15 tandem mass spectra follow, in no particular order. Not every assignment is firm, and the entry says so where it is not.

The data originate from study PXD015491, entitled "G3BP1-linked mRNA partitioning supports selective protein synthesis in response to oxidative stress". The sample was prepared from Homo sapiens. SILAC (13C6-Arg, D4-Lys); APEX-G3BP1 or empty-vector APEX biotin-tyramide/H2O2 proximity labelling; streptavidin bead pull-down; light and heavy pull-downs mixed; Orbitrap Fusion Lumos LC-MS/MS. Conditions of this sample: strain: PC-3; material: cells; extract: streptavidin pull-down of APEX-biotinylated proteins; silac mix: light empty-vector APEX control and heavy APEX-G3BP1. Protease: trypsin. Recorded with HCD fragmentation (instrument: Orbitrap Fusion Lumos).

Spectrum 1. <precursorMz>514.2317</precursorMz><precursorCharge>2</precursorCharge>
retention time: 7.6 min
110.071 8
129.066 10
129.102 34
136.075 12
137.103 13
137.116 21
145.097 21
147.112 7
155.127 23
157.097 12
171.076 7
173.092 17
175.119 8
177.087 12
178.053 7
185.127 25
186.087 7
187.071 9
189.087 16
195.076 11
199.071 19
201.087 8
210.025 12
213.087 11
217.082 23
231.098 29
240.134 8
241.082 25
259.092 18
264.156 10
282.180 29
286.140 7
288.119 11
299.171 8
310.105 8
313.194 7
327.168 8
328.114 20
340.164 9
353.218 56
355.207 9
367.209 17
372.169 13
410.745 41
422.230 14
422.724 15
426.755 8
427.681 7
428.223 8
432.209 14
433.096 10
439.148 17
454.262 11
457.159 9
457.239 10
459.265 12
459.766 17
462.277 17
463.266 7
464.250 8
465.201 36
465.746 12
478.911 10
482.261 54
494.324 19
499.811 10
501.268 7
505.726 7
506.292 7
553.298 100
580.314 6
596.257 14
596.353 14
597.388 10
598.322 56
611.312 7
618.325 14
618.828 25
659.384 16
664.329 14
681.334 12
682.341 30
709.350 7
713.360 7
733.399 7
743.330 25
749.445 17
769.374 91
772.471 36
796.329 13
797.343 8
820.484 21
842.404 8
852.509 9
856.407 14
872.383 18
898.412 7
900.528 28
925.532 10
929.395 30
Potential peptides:
1) EESEAEAPR[Label:13C(6)15N(4)] | almost certain, 99%
Intensity explained: 31%
Stretches of unproven order: none
Matched peaks:
mz,ion
553.298,y5
769.374,y7
353.218,y3
482.261,y4
682.341,y6
282.180,y2
231.098,a2
185.127,y1
241.082,b2-H2O
328.114,b3-H2O
259.092,b2
664.329,y6-H2O
288.119,int. SEA
457.159,b4-H2O
464.250,y4-H2O
898.412,y8

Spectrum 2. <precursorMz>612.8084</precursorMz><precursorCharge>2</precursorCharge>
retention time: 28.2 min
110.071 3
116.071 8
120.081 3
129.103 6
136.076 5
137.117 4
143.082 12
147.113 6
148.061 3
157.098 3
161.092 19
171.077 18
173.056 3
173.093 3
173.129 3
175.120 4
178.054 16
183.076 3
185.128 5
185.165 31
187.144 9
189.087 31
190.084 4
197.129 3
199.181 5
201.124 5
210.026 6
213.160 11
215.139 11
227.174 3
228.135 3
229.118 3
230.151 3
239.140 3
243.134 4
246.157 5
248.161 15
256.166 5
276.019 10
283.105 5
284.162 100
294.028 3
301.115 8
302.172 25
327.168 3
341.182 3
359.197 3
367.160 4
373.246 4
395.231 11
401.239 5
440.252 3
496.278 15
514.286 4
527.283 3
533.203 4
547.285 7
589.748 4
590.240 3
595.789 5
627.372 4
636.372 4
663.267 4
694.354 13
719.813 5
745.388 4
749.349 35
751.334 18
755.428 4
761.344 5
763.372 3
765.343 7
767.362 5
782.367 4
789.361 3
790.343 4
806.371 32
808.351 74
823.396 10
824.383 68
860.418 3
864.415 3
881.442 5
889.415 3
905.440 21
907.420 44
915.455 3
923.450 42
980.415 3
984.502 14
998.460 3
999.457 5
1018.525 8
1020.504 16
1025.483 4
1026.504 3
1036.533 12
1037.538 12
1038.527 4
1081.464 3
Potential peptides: unknown

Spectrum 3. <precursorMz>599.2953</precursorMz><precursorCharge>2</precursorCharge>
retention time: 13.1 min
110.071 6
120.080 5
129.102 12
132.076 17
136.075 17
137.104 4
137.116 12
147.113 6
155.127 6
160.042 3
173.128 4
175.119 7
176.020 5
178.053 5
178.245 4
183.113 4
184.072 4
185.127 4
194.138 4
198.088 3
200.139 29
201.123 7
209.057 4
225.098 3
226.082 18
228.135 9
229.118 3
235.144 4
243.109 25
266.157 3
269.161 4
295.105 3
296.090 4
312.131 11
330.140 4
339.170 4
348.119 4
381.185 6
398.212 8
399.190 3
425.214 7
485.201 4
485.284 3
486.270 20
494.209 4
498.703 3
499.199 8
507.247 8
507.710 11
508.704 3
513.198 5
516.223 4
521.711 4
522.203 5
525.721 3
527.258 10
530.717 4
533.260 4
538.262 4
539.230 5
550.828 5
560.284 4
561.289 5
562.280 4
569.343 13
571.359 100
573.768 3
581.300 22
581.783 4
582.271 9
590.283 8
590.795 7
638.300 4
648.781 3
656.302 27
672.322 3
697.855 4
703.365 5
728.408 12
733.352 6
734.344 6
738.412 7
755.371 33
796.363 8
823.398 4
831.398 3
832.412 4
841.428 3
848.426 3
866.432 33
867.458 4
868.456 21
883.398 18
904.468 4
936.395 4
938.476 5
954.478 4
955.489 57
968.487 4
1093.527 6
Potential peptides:
1) NQSLVEENEK[Label:13C(6)15N(2)] | almost certain, 99%
Intensity explained: 28%
Stretches of unproven order: N1-Q2, N8-E9
Matched peaks:
mz,ion
955.489,y8
755.371,y6
656.302,y5
243.109,b2
868.456,y7
226.082,b2-NH3
137.116,y1-H2O
312.131,b3-H2O
527.258,y4
398.212,y3
425.214,b4-H2O
155.127,y1
381.185,y3-NH3
330.140,b3
266.157,y2-H2O
225.098,b2-H2O

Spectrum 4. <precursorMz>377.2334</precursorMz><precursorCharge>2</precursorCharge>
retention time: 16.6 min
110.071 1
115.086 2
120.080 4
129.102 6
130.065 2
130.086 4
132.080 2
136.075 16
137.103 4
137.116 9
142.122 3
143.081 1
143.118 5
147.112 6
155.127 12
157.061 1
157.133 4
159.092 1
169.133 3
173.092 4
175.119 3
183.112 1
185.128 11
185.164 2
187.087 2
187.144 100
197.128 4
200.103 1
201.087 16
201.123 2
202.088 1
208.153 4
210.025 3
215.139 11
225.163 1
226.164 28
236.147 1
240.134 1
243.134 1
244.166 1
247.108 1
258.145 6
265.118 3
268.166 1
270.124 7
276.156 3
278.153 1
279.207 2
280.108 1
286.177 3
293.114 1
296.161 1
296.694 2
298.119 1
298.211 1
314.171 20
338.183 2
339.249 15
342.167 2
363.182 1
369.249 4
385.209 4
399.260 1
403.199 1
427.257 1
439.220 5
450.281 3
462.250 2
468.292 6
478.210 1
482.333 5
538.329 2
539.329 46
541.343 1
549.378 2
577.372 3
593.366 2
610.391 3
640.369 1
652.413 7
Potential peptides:
1) TLAEIAK[Label:13C(6)15N(2)] | almost certain, 99%
Intensity explained: 68%
Stretches of unproven order: none
Matched peaks:
mz,ion
187.144,a2
539.329,y5
226.164,y2
314.171,int. LAE
201.087,int. AE
339.249,y3
155.127,y1
215.139,b2
185.128,int. LA
137.116,y1-H2O
652.413,y6
468.292,y4
385.209,int. AEIA
157.133,int. LA-CO
208.153,y2-H2O
197.128,b2-H2O
173.092,int. AE-CO
450.281,y4-H2O
286.177,b3
268.166,b3-H2O
202.088,int. AE isotope
296.161,int. LAE-H2O
427.257,int. LAEI
243.134,int. EI

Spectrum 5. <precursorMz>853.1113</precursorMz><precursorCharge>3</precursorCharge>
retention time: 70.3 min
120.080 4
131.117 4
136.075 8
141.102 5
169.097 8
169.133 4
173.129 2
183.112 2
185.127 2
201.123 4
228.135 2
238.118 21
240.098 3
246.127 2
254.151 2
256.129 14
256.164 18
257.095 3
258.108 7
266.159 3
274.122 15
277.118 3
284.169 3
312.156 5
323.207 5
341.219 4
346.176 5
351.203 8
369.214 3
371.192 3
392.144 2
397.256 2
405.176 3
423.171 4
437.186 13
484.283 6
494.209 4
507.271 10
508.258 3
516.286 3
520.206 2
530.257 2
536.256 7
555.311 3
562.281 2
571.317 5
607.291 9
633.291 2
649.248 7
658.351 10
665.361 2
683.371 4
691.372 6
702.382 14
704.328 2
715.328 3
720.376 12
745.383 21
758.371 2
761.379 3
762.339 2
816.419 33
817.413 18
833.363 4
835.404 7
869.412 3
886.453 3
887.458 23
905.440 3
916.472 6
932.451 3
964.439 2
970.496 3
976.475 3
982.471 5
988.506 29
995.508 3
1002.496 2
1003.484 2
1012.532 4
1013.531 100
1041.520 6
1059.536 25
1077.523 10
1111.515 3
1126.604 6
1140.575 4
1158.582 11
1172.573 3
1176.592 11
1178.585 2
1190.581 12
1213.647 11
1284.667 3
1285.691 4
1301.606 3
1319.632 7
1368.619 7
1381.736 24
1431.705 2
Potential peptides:
1) VTASGPGLSSYGVPASLPVDFAIDAR[Label:13C(6)15N(4)] | almost certain, 99%
Intensity explained: 46%
Stretches of unproven order: V1-T2, A3-L8, S9-G12
Matched peaks:
mz,ion
1013.531,y9
1381.736,y13
238.118,int. PAS-H2O
256.164,y2
817.413,y7
256.129,int. PAS
702.382,y6
1158.582,b13-H2O
1176.592,b13
1213.647,y11
1077.523,b12
507.271,y9^2
136.075,Imm-Y
691.372,y13^2
484.283,y4
1126.604,y10
916.472,y8
312.156,int. PVD
120.080,Imm-F
683.371,b8
201.123,b2
555.311,y5
1284.667,y12
369.214,int. PASL
995.508,y9-H2O
371.192,y3
1431.705,b16
185.127,y1
183.112,b2-H2O
173.129,a2
254.151,b3-H2O
530.257,int. PVDFA
1002.496,b11-H2O
665.361,b8-H2O

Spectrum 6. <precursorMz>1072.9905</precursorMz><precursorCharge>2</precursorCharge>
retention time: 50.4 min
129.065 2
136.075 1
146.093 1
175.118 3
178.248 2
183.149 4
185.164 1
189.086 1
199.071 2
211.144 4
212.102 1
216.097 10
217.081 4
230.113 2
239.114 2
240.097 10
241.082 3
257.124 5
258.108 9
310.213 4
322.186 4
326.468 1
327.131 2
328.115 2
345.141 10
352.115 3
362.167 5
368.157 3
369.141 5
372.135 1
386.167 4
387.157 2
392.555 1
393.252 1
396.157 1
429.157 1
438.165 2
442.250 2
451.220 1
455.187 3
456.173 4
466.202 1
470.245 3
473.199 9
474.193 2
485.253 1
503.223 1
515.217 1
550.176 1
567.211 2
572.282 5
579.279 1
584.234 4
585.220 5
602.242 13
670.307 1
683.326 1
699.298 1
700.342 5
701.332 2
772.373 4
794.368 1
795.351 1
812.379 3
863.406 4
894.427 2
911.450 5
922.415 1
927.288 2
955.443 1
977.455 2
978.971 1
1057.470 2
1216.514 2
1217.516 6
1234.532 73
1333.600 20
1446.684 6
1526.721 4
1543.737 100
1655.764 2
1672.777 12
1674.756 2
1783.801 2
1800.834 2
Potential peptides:
1) SQ[Deamidated]QQEPLVC[Carbamidomethyl]PNYQSYFR | more likely than not, 65%
2) SQQ[Deamidated]QEPLVC[Carbamidomethyl]PNYQSYFR | less likely, 30%
Matched peaks for the leading candidate:
mz,ion
1543.737,y12
1234.532,y9
1333.600,y10
602.242,b5
1672.777,y13
345.141,b3
216.097,int. QS
258.108,int. Q[Deamidated]Q
473.199,b4
1217.516,y9-NH3
1446.684,y11
257.124,int. QQ
911.450,b8
572.282,y4
585.220,b5-NH3
700.342,y5
1526.721,y12-NH3
211.144,int. PL
217.081,b2
772.373,y12^2
456.173,b4-NH3
386.167,int. Q[Deamidated]QQ
863.406,y6
183.149,int. PL-CO
584.234,b5-H2O
310.213,int. PLV
322.186,y2
175.118,y1
470.245,int. PLVC[Carbamidomethyl]
812.379,b7
455.187,b4-H2O
328.115,b3-NH3
327.131,b3-H2O
1800.834,y14
1655.764,y13-NH3
1057.470,y8-NH3
230.113,int. Q[Deamidated]Q-CO
977.455,y7
199.071,b2-H2O
1783.801,y14-NH3
894.427,b8-NH3
1216.514,y9-H2O
794.368,b7-H2O
795.351,b7-NH3
189.086,a2
212.102,int. PN
699.298,b6
485.253,y3
372.135,int. C[Carbamidomethyl]PN
136.075,Imm-Y
503.223,int. PNYQ

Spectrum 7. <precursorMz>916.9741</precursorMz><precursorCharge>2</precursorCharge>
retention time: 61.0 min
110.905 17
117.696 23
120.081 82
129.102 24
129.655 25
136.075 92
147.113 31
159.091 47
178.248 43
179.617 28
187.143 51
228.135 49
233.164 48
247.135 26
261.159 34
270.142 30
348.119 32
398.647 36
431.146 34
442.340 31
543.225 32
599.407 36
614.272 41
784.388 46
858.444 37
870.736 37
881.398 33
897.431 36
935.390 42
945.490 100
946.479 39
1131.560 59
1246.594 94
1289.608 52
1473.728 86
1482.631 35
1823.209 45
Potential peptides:
1) LFVGGLDWSTTQETLR[Label:13C(6)15N(4)] | highly likely, 90%
Intensity explained: 39%
Stretches of unproven order: L1-F2, G4-L6, T10-R16
Matched peaks:
mz,ion
945.490,y8
1246.594,y10
1473.728,y13
120.081,Imm-F
1131.560,y9
228.135,int. GGL
233.164,a2
159.091,Imm-W
858.444,y7
261.159,b2

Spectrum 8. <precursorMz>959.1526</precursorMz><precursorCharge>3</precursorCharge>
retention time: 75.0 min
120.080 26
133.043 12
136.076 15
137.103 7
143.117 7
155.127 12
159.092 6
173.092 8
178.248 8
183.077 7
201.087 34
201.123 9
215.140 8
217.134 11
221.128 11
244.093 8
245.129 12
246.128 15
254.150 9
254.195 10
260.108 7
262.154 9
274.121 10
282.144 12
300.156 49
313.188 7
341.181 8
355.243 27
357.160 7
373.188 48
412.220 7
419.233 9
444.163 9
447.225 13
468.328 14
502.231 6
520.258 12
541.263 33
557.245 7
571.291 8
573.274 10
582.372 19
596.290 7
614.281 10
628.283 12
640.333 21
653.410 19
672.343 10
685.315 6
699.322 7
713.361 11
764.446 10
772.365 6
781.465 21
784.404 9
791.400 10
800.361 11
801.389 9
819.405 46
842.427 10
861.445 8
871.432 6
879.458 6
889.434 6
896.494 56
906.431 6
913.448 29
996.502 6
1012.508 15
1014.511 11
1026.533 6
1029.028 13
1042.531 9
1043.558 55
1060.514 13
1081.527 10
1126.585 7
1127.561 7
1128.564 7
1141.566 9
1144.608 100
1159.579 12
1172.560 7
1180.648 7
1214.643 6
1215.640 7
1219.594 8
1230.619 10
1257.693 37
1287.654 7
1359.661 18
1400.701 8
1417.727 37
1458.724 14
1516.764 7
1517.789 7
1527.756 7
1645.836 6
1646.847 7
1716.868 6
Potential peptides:
1) EAVFPFQPGSVAEVC[Carbamidomethyl]ITFDQANLTVK[Label:13C(6)15N(2)] | almost certain, 99%
Intensity explained: 69%
Stretches of unproven order: E1-A2, P5-Q7, P8-S10
Matched peaks:
mz,ion
1144.608,y10
896.494,y8
1043.558,y9
300.156,b3
373.188,int. PFQ
819.405,b7
1257.693,y11
1417.727,y12
201.087,b2
541.263,int. PGSVAE
355.243,y3
120.080,Imm-F
781.465,y7
582.372,y5
653.410,y6
1359.661,b13
246.128,int. C[Carbamidomethyl]I-CO
1458.724,b14
468.328,y4
447.225,b4
1060.514,b10
1029.028,y19^2
1159.579,b11
520.258,int. FPFQ
282.144,b3-H2O
155.127,y1
245.129,int. FP
133.043,Imm-C(cam)
217.134,int. FP-CO
274.121,int. C[Carbamidomethyl]I
254.195,y2
764.446,y7-NH3
1230.619,b12
801.389,b7-H2O
201.123,int. TV
1141.566,b11-H2O
419.233,a4
244.093,int. DQ
173.092,a2
215.140,int. IT
341.181,int. PGSV
1400.701,y12-NH3
412.220,int. PGSVA
1646.847,y14 isotope
260.108,int. VC[Carbamidomethyl]
183.077,b2-H2O
502.231,int. EVC[Carbamidomethyl]I
1645.836,y14
1716.868,y15
879.458,y8-NH3
1026.533,y9-NH3

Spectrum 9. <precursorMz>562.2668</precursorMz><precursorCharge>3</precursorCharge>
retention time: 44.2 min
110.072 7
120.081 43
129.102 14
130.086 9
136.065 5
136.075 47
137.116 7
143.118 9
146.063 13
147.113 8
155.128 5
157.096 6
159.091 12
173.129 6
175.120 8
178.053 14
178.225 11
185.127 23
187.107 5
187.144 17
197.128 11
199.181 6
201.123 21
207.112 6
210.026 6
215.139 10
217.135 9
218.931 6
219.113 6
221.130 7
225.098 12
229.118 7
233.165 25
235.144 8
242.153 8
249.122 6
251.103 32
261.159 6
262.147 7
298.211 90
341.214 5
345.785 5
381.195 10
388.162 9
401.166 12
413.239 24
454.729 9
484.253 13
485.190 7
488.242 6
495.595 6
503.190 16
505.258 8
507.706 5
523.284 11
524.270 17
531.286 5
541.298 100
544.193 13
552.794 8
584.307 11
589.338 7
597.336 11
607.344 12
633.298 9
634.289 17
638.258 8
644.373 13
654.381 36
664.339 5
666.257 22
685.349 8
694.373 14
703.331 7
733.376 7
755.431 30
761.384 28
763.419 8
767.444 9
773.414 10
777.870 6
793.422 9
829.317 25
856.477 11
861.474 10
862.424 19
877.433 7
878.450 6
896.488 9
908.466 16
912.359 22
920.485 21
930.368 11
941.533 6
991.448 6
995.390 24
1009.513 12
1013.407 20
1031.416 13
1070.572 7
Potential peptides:
1) DYSHYYTTIQDLR[Label:13C(6)15N(4)] | almost certain, 99%
Intensity explained: 48%
Stretches of unproven order: D1-H4
Matched peaks:
mz,ion
541.298,y4
298.211,y2
136.075,Imm-Y
654.381,y5
251.103,a2
755.431,y6
829.317,b6
413.239,y3
185.127,y1
666.257,b5
912.359,b7-H2O
201.123,int. DL-CO
1013.407,b8-H2O
187.144,int. TI-CO
524.270,y4-NH3
503.190,b4
1031.416,b8
225.098,int. SH
523.284,y4-H2O
856.477,y7
930.368,b7
197.128,int. TI-H2O
215.139,int. TI
388.162,int. YSH
638.258,a5
242.153,int. IQ
262.147,y4-H2O^2
229.118,int. DL
110.072,Imm-H

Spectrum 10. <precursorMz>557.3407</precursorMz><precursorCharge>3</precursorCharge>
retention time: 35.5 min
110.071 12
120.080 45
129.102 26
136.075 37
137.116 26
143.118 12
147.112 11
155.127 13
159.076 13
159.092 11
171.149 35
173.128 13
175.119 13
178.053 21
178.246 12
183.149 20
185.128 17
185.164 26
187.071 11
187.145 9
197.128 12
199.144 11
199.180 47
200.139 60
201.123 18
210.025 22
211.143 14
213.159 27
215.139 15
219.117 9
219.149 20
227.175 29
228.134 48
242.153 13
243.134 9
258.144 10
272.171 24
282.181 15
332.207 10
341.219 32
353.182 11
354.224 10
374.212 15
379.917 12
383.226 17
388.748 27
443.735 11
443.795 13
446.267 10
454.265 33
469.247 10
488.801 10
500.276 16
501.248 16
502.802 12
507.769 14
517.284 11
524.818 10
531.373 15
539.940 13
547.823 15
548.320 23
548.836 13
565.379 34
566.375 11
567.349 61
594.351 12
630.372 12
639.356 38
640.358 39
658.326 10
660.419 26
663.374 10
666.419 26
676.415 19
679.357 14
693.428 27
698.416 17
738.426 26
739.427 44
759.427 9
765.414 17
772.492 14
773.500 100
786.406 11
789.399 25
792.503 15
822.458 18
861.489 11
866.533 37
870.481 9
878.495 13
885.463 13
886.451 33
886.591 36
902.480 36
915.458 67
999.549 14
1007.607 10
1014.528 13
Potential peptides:
1) R[Label:13C(6)15N(4)]K[Label:13C(6)15N(2)]QYPISLVLAPTR[Label:13C(6)15N(4)] | more likely than not, 75%
2) another sequence or form | less likely, 25%
Matched peaks:
mz,ion
567.349,y5
866.533,y8
136.075,Imm-Y
454.265,y4
666.419,y6
383.226,y3
185.128,y1
502.802,b8^2
594.351,b4
446.267,b7^2

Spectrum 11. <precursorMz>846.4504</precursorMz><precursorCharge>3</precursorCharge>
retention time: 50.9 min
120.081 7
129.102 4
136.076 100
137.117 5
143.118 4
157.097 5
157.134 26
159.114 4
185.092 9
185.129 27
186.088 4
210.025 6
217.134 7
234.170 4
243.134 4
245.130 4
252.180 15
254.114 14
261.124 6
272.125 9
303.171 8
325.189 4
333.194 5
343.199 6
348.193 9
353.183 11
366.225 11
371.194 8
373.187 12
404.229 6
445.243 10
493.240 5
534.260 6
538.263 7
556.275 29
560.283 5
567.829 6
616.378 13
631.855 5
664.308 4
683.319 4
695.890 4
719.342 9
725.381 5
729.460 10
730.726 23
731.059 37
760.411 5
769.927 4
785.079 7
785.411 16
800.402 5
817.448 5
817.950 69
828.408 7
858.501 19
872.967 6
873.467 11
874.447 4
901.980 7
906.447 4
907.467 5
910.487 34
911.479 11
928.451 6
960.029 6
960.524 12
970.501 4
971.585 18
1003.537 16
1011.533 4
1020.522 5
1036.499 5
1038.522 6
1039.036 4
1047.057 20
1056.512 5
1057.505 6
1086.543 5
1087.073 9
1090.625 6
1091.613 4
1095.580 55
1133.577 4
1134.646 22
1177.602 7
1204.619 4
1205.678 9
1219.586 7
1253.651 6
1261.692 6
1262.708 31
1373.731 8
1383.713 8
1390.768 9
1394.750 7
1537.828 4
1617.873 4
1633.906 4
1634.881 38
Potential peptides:
1) ALYPSSVGQPFQGAYLEINK[Label:13C(6)15N(2)]NPK[Label:13C(6)15N(2)] | almost certain, 99%
Intensity explained: 77%
Stretches of unproven order: A1-L2, G8-Q9, N19-K20, P22-K23
Matched peaks:
mz,ion
136.076,Imm-Y
817.950,y14^2
1095.580,y20^2
1634.881,y14
731.059,y20^3 isotope
910.487,y16^2
1262.708,y11
556.275,int. PSSVGQ
185.129,b2
157.134,a2
730.726,y20^3
1134.646,y9
1047.057,y19^2
858.501,y7
971.585,y8
1003.537,y18^2
785.411,y21^3 isotope
252.180,y2
254.114,int. PSS-H2O
616.378,y5
960.524,y17^2 isotope
373.187,int. QPF
873.467,y15-NH3^2
366.225,y3
729.460,y6
445.243,b4
1087.073,y20-NH3^2
1390.768,y12
185.092,int. PS
1205.678,y10
272.125,int. PSS
348.193,b3
371.194,int. PSSV
1373.731,y12-NH3
120.081,Imm-F
901.980,y16-NH3^2
785.079,y21^3
217.134,int. PF-CO
872.967,y15-H2O^2
261.124,int. YP
960.029,y17^2
567.829,y9^2
157.097,int. VG
631.855,y11^2
137.117,y1-H2O
760.411,y13-H2O^2
1617.873,y14-NH3
234.170,y2-H2O
695.890,y12^2
186.088,int. GQ
1537.828,y13
243.134,int. LE
245.130,int. PF
129.102,int. VG-CO
664.308,int. PFQGAY

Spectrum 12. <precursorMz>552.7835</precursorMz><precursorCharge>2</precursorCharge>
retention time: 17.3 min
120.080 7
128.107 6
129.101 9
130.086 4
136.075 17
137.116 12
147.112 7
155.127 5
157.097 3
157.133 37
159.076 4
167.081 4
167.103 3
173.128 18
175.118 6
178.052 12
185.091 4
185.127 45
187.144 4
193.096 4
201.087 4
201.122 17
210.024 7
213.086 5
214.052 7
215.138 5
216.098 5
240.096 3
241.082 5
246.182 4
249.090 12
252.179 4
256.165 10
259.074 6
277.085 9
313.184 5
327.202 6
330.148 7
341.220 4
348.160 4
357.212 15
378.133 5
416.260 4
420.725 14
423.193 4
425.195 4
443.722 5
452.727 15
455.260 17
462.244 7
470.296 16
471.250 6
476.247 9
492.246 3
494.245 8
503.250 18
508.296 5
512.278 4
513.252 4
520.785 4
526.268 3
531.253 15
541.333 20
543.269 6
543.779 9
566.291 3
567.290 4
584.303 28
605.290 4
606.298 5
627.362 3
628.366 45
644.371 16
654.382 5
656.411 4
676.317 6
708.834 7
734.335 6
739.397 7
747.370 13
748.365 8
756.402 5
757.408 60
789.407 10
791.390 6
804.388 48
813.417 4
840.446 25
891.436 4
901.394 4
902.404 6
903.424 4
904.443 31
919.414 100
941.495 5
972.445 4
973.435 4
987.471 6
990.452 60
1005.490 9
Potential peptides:
1) VTM[Oxidation]ESALTAR[Label:13C(6)15N(4)] | almost certain, 99%
Intensity explained: 38%
Stretches of unproven order: none
Matched peaks:
mz,ion
757.408,y7
628.366,y6
185.127,y1
904.443,y8
840.446,y8-CH4SO
541.333,y5
173.128,a2
503.250,y9^2
201.122,b2
470.296,y4
357.212,y3
452.727,y8^2
420.725,y8-CH4SO^2
256.165,y2
1005.490,y9
543.779,parent-H2O^2
494.245,y9-H2O^2
330.148,b3-H2O
739.397,y7-H2O
987.471,y9-H2O
471.250,y9-CH4SO^2
941.495,y9-CH4SO
378.133,int. TM[Oxidation]E
443.722,y8-H2O^2
520.785,parent-CH4SO^2
348.160,b3

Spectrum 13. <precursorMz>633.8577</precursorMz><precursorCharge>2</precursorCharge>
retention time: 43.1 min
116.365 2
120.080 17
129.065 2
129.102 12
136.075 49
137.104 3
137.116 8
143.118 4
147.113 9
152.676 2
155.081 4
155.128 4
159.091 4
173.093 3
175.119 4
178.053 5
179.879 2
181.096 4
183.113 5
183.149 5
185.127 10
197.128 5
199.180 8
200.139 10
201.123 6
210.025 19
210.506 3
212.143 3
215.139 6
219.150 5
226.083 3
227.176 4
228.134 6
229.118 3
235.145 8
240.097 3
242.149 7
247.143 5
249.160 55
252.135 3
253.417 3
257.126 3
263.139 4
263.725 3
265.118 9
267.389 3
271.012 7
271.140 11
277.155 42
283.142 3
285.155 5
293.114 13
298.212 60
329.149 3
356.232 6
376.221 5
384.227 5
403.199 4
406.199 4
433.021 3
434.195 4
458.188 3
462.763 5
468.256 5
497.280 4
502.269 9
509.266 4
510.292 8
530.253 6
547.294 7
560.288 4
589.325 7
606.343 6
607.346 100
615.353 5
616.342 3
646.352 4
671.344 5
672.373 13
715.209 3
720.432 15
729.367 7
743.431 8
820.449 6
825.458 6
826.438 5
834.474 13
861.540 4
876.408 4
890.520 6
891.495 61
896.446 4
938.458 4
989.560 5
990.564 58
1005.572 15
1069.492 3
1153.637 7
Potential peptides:
1) IYVGNLPPDIR[Label:13C(6)15N(4)] | almost certain, 99%
Intensity explained: 58%
Stretches of unproven order: P8-D9
Matched peaks:
mz,ion
607.346,y5
891.495,y8
298.212,y2
990.564,y9
249.160,a2
136.075,Imm-Y
277.155,b2
720.432,y6
834.474,y7
271.140,int. VGN
185.127,y1
200.139,int. NL-CO
510.292,y4
235.145,int. YV-CO
547.294,b5
1153.637,y10
228.134,int. NL
201.123,int. DI-CO
285.155,int. GNL
384.227,int. VGNL
376.221,b3
263.139,int. YV
229.118,int. DI

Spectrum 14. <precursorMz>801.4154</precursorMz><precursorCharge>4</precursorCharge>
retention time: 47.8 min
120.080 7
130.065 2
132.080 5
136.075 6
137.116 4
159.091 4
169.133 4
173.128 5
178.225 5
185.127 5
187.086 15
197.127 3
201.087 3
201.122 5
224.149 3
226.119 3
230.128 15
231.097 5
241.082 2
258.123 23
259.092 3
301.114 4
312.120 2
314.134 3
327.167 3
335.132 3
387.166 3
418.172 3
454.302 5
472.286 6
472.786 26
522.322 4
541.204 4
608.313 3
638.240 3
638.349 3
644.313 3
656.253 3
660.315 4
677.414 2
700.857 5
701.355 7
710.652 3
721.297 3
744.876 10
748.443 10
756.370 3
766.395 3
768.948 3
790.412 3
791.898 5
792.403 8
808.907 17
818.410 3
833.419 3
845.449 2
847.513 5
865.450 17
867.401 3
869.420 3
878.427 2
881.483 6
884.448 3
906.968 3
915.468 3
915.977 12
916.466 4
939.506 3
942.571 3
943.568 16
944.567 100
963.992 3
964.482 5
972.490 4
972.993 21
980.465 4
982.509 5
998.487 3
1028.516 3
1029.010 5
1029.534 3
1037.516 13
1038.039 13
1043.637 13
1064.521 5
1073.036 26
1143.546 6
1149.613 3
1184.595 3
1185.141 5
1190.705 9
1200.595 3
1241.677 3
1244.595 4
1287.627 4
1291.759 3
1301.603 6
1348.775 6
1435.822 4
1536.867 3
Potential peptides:
1) AWEGNYLASK[Label:13C(6)15N(2)]PDTPQTSGTFVPVANELK[Label:13C(6)15N(2)]R[Label:13C(6)15N(4)] | almost certain, 99%
Intensity explained: 48%
Stretches of unproven order: A1-W2, G4-Y6, S9-K10, P11-T13, P14-Q15, N25-K28
Matched peaks:
mz,ion
944.567,y8
472.786,y8^2
258.123,b2
230.128,a2
1038.039,y19^2
1043.637,y9
748.443,y6
1190.705,y10
120.080,Imm-F
136.075,Imm-Y
881.483,y16^2
1348.775,y12
982.509,y27^3
185.127,y1
1185.141,y22^2
847.513,y7
1435.822,y13
301.114,int. EGN
169.133,int. VP-CO
522.322,y9^2
159.091,Imm-W
541.204,b5-NH3
1291.759,y11
790.412,y22^3
1536.867,y14
1149.613,y21^2
1029.534,y19-NH3^2
721.297,b6
387.166,b3
939.506,y26^3
224.149,int. SK[Label:13C(6)15N(2)]
1241.677,y23^2
314.134,int. PDT
226.119,int. PQ
197.127,int. VP
327.167,int. TPQ
677.414,y5

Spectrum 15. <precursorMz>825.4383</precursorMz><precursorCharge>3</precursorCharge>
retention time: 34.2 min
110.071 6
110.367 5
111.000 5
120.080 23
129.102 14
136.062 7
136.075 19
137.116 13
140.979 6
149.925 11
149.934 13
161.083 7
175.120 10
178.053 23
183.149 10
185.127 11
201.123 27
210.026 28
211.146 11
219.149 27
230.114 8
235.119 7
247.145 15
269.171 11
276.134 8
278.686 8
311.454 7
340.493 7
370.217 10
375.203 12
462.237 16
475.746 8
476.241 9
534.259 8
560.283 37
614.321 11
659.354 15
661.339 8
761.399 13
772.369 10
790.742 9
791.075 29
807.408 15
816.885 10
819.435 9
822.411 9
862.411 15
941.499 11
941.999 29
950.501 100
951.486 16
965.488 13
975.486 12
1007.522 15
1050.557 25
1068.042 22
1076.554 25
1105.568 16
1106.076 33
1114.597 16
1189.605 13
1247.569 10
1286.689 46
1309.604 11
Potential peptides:
1) VFQSLPHENK[Label:13C(6)15N(2)]PLTLSNYQTNK[Label:13C(6)15N(2)] | almost certain, 99%
Intensity explained: 53%
Stretches of unproven order: V1-F2, P6-K10, P11-L12, T13-L14, S15-N16, Y17-Q18, N20-K21
Matched peaks:
mz,ion
950.501,y16^2
1286.689,y11
1106.076,y19-NH3^2
941.999,y16-NH3^2
219.149,a2
201.123,int. SL
1050.557,y18^2
1076.554,y9
120.080,Imm-F
136.075,Imm-Y
462.237,b4
1114.597,y19^2
862.411,y7
247.145,b2
137.116,y1-H2O
375.203,b3
211.146,int. LP
941.499,y16-H2O^2
269.171,y2
183.149,int. LP-CO
370.217,y3
819.435,parent-H2O^3
661.339,y5
276.134,int. FQ
230.114,int. QT
235.119,int. PH
110.071,Imm-H